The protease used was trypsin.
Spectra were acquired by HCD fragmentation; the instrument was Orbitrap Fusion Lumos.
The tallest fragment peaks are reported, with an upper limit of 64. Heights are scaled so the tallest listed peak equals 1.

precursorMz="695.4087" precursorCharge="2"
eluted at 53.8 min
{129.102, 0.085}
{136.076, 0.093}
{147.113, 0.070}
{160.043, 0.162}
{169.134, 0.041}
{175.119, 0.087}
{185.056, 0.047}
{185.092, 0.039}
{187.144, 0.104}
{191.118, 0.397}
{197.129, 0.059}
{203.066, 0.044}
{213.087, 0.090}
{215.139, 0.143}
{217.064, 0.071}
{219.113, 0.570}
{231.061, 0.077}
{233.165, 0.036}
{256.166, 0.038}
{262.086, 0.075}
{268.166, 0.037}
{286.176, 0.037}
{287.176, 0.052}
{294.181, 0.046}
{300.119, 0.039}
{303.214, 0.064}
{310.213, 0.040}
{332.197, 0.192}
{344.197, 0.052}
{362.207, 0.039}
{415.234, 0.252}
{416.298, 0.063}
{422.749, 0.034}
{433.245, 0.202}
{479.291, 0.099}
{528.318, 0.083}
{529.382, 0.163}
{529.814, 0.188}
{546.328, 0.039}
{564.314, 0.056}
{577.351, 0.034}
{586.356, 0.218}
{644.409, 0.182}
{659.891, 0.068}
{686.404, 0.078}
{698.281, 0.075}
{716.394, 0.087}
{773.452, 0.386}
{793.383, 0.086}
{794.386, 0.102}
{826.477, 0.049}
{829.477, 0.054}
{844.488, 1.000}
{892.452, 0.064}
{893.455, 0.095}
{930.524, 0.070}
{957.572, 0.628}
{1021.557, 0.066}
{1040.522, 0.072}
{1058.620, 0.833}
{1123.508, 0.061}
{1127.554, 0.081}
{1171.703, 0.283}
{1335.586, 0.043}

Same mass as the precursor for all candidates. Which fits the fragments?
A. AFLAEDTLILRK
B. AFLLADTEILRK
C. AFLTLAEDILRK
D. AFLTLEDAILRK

Result: C, AFLTLAEDILRK. Matched b and y fragment ions: 11 for A, 11 for B, 19 for C and 17 for D.

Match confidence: very high, 99%
Peaks accounted for: {"y7": 844.488, "y9": 1058.620, "y8": 957.572, "b2": 219.113, "a2": 191.118, "y6": 773.452, "y10": 1171.703, "b4-H2O": 415.234, "y10²⁺": 586.356, "b4": 433.245, "b3": 332.197, "y9²⁺": 529.814, "y5": 644.409, "y4": 529.382, "internal LT": 215.139, "internal LT-CO": 187.144, "y8²⁺": 479.291, "y1-H2O": 129.102, "b5-H2O": 528.318, "precursor-H2O²⁺": 686.404, "y1": 147.113, "y11²⁺": 659.891, "y2": 303.214, "y3": 416.298, "internal LT-H2O": 197.129, "internal FLT-H2O": 344.197, "y7-H2O": 826.477, "b5": 546.328, "internal FLT": 362.207, "internal TLA": 286.176, "internal TLA-H2O": 268.166, "y10-H2O²⁺": 577.351, "y7²⁺": 422.749}